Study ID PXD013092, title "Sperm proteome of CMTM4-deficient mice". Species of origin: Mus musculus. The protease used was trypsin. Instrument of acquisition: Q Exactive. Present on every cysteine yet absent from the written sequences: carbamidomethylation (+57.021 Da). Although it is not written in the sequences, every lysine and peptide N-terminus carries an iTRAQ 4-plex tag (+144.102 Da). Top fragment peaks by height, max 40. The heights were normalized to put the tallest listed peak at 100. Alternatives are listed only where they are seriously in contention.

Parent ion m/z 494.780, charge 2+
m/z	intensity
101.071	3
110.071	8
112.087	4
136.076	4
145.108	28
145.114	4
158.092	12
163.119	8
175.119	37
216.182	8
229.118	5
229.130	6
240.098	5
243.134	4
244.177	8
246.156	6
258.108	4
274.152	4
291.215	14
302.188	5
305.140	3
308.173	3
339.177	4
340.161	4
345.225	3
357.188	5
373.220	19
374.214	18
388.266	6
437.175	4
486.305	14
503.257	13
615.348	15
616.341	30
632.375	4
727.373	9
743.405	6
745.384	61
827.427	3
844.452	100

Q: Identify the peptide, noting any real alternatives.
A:
- VEIEQAR, 0.99

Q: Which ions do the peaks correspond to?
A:
- 101.071: imm Q
- 112.087: imm R-NH3
- 145.108: cleaved tag
- 158.092: y1-NH3
- 175.119: y1
- 216.182: a1
- 229.130: y2-NH3
- 240.098: internal-EQ-H2O
- 243.134: internal-EI
- 244.177: b1
- 246.156: y2
- 258.108: internal-EQ
- 345.225: a2
- 357.188: y3-NH3
- 373.220: b2
- 374.214: y3
- 486.305: b3
- 503.257: y4
- 615.348: b4
- 616.341: y5
- 727.373: y6-H2O
- 743.405: b5
- 745.384: y6

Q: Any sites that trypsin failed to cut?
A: No site was missed.

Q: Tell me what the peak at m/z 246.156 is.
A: m/z 246.156 = y2; the last 2 residues (AR), charge 1+.

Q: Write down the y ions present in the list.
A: y1, y2, y3, y4, y5 and y6.

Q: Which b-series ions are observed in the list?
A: b1, b2, b3, b4 and b5.